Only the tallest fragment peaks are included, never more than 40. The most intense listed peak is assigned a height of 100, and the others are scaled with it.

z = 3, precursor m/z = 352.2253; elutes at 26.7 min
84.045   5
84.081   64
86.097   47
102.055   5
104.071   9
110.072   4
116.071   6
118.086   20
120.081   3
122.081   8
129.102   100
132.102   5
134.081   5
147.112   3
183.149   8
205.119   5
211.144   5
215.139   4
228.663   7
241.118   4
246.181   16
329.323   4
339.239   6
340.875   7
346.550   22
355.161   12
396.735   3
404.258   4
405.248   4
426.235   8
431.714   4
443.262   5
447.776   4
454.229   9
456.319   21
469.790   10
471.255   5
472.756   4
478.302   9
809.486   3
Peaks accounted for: {"y1 +V": 118.086, "y2 +K": 246.181, "y4 +PI": 456.319, "y4 2+": 228.663, "b4": 471.255, "b7 +KPI": 809.486, "b7 2+": 405.248, "b2-NH3": 241.118, "b3-NH3": 355.161, "b4-NH3": 454.229, "b7-NH3 2+": 396.735, "a4": 443.262, "prec-NH3 3+": 346.550, "int KPI": 339.239, "imm E-H2O": 84.045, "imm K-NH3": 84.081, "imm L/I": 86.097, "imm E": 102.055}
Likeliest peptide: KENVKPIKV
Reliability: 0.99
Modifications: none | Elemental formula: C48H87N13O13 | Calculated mass: 1053.6546 Da | Error: -0.5 ppm | Intensity explained: 54% | Bonds covered: 4 of 8 | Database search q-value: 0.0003 | Source protein: Remodeling and spacing factor 1 (RSF1, Q96T23) | Position in protein: 316-324 | Precursor neutral mass: 1053.654 Da

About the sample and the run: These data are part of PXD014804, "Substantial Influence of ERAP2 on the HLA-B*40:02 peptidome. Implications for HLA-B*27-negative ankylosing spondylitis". In terms of species, the sample is from Homo sapiens. Recorded for this sample: strain: HMy2.C1R transfected with HLA-B*40:02; material: B lymphoblastoid cells; extract: HLA class I-bound peptides (W6/32 immunoaffinity, acid elution). Measurement was carried out with no protease digestion. The spectra come from Q Exactive, and fragmentation was by HCD.